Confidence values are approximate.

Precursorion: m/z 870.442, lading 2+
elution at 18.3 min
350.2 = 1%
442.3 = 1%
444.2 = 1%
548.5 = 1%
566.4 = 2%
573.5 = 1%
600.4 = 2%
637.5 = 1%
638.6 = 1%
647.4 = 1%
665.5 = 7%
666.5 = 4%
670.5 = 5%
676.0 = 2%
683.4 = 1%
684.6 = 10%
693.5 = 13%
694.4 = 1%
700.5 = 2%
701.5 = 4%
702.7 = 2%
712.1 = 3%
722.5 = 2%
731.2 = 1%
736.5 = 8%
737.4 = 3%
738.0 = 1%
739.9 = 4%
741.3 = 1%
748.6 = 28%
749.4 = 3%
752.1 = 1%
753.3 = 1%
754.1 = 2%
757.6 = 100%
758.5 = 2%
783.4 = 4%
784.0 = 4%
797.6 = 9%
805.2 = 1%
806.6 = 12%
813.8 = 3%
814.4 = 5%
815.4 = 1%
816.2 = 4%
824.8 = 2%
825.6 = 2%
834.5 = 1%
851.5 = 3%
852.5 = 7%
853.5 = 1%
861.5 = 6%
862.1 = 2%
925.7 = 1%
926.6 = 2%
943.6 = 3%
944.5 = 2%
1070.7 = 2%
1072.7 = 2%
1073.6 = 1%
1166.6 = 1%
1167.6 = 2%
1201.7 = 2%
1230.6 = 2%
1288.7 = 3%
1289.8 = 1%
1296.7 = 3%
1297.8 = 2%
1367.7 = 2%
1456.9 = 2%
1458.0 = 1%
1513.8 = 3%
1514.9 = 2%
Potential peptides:
1. LLPQSEEEITRC[Carbamidomethyl]HK: 0.99
Modifications: carbamidomethylation on C12; Calculated mass: 1738.8672 Da; Bond coverage: 7 of 13; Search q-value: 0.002; Organism: Bacillus subtilis; Measured neutral mass: 1738.869 Da; Order not fixed by the main ion series: P3-Q4, S5-E6, T10-R11, C12-K14
Assigned peaks:
684.6: y(5)-NH3
701.5: y(5)
748.6: y(12)-H2O^2+
757.6: y(12)^2+
814.4: y(6)
815.4: y(6) 13C
861.5: parent-H2O^2+
943.6: y(7)
1072.7: y(8)
1073.6: y(8) 13C
1288.7: y(10)
1289.8: y(10) 13C
1296.7: b(11)
1297.8: b(11) 13C
1513.8: y(12)
1514.9: y(12) 13C

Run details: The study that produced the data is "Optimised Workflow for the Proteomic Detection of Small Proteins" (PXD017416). Sample organism: Bacillus subtilis subsp. subtilis str. 168. Digest: trypsin. MS2 fragmentation method: CID. Expect fragment mass errors of up to 0.5 m/z.